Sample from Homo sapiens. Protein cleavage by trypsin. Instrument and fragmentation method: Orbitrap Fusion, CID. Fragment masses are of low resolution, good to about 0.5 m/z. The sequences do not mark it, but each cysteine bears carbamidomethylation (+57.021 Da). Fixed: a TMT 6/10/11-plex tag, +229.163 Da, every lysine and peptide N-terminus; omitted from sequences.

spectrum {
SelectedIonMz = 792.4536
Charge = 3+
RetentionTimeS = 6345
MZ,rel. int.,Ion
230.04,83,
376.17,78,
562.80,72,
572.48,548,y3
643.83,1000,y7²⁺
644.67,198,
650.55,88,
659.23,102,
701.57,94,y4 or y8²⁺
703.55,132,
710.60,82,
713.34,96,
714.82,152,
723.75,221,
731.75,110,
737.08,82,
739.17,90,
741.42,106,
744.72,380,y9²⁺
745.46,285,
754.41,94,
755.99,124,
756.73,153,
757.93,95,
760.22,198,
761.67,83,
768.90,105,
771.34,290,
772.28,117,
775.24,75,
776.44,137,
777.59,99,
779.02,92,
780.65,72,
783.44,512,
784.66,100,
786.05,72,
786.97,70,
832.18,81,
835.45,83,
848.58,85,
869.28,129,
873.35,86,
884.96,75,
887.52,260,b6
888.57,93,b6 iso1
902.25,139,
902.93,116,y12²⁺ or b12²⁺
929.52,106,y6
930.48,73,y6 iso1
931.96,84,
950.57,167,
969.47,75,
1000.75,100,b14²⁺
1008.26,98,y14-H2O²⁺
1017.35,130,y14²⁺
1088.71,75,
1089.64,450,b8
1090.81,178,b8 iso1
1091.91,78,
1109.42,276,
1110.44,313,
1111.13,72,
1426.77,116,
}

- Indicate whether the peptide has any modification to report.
  No modifications to list.

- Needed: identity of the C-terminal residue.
  It is lysine (K).

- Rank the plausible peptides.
  LTQSLDSDKPMEPVK - very strong

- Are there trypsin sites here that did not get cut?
  No, none.

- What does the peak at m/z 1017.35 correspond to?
  m/z 1017.35 is y14²⁺: the last 14 residues (TQSLDSDKPMEPVK), charge 2+.

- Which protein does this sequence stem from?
  Ras-associated and pleckstrin homology domains-containing protein 1 (RAPH1, Q70E73), residues 38 to 52.